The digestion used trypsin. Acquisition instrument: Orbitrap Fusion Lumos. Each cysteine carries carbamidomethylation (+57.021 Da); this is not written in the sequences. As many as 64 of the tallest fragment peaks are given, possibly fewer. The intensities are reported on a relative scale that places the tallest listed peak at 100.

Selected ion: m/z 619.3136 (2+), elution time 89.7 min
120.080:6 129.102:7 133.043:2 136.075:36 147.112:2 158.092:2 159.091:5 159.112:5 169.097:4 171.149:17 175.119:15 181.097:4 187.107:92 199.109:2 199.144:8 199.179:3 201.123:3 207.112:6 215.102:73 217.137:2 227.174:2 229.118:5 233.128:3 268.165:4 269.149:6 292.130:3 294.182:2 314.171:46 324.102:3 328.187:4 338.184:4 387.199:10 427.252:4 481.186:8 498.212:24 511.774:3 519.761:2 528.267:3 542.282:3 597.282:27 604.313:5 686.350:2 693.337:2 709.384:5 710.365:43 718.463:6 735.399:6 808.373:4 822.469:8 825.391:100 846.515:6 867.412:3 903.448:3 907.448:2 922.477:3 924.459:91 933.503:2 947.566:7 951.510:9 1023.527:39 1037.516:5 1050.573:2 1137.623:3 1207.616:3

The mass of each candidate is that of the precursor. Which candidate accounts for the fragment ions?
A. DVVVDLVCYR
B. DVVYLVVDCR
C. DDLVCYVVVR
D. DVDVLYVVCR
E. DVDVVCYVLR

Selected: A, DVVVDLVCYR.

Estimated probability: 0.99
Labelled peaks: 133.043 C(cam) immonium, 136.075 Y immonium, 158.092 y1-NH3, 171.149 VV-CO internal, 175.119 y1, 187.107 a2, 199.144 VV internal, 201.123 DL-CO internal, 215.102 b2, 229.118 DL internal, 314.171 b3, 324.102 CY internal, 328.187 VDL internal, 338.184 y2, 427.252 VVDL internal, 481.186 y3-NH3, 498.212 y3, 528.267 b5, 597.282 y4, 693.337 y5-NH3, 710.365 y5, 825.391 y6, 924.459 y7, 1023.527 y8
Probably mixed in: GAYTQVIFLAR (2+, m/z 619.85): 292.130 b3, 718.463 y6, 846.515 y7, 947.566 y8